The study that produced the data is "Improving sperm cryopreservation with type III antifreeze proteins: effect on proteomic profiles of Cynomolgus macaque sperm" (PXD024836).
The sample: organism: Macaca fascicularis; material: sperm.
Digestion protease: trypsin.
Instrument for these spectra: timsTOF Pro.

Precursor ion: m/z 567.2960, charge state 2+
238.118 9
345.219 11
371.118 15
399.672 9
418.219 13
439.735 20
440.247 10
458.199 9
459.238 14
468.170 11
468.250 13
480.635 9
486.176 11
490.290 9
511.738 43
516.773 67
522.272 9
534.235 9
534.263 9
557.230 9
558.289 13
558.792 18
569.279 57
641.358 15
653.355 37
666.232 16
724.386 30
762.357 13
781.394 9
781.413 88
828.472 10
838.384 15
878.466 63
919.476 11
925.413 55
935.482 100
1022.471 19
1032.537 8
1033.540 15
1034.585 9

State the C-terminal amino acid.
Arginine (R).

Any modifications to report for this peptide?
No modification to report.

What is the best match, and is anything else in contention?
TPGPGAYTTLR
Confidence: confident, 99%
Alternatives: none in contention

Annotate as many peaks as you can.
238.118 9 b3-H2O
345.219 11 ?
371.118 15 ?
399.672 9 ?
418.219 13 ?
439.735 20 y8++
440.247 10 ?
458.199 9 ?
459.238 14 y9-H2O++
468.170 11 ?
468.250 13 y9++
480.635 9 ?
486.176 11 ?
490.290 9 y4
511.738 43 ?
516.773 67 y10++
522.272 9 ?
534.235 9 ?
534.263 9 ?
557.230 9 ?
558.289 13 prec-H2O++
558.792 18 prec-NH3++
569.279 57 ?
641.358 15 ?
653.355 37 y5
666.232 16 ?
724.386 30 y6
762.357 13 ?
781.394 9 ?
781.413 88 y7
828.472 10 ?
838.384 15 ?
878.466 63 y8
919.476 11 ?
925.413 55 ?
935.482 100 y9
1022.471 19 ?
1032.537 8 y10
1033.540 15 ?
1034.585 9 ?

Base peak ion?
You are looking at y9 at m/z 935.482, which corresponds to the last 9 residues (GPGAYTTLR), charge 1+.

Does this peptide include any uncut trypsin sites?
Missed cleavages: none.

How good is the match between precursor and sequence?
The calculated m/z is 567.3011, so the error is -9.0 ppm.

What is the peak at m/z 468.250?
For m/z 468.250, the assignment is y9++: the last 9 residues (GPGAYTTLR), charge 2+.